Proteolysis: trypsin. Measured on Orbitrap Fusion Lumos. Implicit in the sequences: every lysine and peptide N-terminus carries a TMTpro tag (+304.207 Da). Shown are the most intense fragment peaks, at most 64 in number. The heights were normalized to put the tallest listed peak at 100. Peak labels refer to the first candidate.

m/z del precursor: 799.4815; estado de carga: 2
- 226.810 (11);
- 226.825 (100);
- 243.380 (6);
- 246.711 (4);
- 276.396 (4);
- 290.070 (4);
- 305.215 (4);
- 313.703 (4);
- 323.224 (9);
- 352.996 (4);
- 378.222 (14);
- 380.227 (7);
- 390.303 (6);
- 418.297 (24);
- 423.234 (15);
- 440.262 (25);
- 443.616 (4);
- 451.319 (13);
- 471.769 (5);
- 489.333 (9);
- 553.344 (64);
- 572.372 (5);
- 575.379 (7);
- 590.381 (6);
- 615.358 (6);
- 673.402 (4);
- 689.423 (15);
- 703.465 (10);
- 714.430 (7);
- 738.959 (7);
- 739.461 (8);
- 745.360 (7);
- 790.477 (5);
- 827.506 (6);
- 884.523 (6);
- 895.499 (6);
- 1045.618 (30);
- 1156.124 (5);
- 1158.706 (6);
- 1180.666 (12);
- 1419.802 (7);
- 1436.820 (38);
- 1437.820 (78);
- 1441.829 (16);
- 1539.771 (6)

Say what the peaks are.
y5 at 553.344, b7 at 1045.618, y4 at 440.262, b1 at 418.297, y4-NH3 at 423.234, y11 at 1180.666, b4 at 703.465, b2 at 489.333, b8 at 1158.706, b3 at 590.381, y8 at 895.499, a1 at 390.303, p-H2O(2+) at 790.477, b3-H2O at 572.372, tag ion at 305.215

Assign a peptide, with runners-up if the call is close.
LATLLNDIPPAR
Confidence: 99%
Could also be: n/a